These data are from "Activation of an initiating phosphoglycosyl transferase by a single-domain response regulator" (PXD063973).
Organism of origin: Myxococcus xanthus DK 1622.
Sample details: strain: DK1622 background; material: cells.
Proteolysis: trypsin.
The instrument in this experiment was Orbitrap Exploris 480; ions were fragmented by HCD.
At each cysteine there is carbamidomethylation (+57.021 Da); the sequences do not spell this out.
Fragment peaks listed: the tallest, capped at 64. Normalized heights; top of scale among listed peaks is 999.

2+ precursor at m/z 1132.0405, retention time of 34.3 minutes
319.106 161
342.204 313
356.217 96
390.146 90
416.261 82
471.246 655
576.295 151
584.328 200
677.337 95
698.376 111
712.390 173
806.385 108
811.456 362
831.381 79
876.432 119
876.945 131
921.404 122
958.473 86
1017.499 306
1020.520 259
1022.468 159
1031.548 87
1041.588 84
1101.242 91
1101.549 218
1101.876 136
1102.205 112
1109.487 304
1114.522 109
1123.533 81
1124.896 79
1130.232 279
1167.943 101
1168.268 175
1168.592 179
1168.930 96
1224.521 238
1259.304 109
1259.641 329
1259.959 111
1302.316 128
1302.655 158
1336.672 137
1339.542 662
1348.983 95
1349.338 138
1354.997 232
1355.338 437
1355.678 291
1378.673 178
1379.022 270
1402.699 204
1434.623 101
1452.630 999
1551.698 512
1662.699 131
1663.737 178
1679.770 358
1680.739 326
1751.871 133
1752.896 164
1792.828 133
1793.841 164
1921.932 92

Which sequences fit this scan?
DLLEIQVLDDSTDETCGIAR (confidence 99%)

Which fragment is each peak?
416.26 y4
576.30 y5 +C
677.34 y6 +T
806.39 y7 +E
921.40 y8 +D
1022.47 y9 +T
1109.49 y10 +S
1224.52 y11 +D
1339.54 y12 +D
1452.63 y13 +L
1551.70 y14 +V
1679.77 y15 +Q
1792.83 y16 +I
342.20 b3 +DLL
471.25 b4 +E
584.33 b5 +I
712.39 b6 +Q
811.46 b7 +V
1434.62 y13-H2O
831.38 y15-H2O++
1123.53 precursor-NH3++
319.11 internal-TCG
356.22 internal-LLE
1793.84 y16 iso1